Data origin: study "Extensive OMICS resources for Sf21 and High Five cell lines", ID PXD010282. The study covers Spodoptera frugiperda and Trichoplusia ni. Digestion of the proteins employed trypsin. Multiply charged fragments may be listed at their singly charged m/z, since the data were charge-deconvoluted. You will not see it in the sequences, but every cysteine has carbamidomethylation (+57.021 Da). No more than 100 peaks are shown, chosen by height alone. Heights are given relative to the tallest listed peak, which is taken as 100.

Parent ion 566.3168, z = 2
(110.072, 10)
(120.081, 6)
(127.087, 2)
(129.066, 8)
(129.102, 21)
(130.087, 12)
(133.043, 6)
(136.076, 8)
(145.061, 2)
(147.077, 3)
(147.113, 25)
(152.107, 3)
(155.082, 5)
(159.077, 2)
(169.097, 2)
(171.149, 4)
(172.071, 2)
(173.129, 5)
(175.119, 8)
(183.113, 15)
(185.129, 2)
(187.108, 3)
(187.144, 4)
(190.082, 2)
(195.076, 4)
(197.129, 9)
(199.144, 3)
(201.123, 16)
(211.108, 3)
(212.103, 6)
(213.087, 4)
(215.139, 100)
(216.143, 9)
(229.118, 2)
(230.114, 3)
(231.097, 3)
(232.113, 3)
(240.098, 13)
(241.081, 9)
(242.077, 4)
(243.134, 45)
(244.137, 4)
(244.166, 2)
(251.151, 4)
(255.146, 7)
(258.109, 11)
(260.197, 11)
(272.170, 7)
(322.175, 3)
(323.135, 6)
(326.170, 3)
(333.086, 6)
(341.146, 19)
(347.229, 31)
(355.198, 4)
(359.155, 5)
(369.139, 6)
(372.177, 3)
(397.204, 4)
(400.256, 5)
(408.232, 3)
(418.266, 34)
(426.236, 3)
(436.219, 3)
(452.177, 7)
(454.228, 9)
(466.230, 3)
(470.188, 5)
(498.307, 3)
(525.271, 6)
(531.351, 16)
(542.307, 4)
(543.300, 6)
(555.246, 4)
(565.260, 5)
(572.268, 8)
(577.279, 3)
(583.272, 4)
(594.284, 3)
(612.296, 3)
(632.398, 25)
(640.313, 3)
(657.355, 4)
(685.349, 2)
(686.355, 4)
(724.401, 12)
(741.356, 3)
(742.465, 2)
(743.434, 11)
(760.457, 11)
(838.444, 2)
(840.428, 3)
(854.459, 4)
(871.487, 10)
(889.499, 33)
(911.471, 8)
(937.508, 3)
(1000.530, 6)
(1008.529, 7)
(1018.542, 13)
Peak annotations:
y1: 147.113
y2: 260.197
y3: 347.229
y4: 418.266
y5: 531.351
y6: 632.398
y7: 760.457
y8: 889.499
y9: 1018.542
b2: 243.134
b3: 372.177
y1-H2O: 129.102
y1-NH3: 130.087
y4-H2O: 400.256
y7-NH3: 743.434
y8-H2O: 871.487
y9-H2O: 1000.530
b5-H2O: 583.272
a2: 215.139
internal AS: 159.077
internal SL-CO: 173.129
internal SL-H2O: 183.113
internal LA: 185.129
internal SL: 201.123
internal QT-H2O: 212.103
internal QT: 230.114
internal EQ-H2O: 240.098
internal EQ: 258.109
internal EQT-H2O: 341.146
internal EQT: 359.155
a2+i: 216.143
b2+i: 244.137
Match: LEEQTLASLK
Confidence: confident
Competing matches: none
Modifications: none
Calculated monoisotopic mass: 1130.6183 Da
Error: +0.7 ppm
Share of listed intensity explained: 63%
Backbone bonds with an ion: 9 of 9
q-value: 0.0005
Neutral mass: 1130.619 Da
Order not fixed by the main ion series: none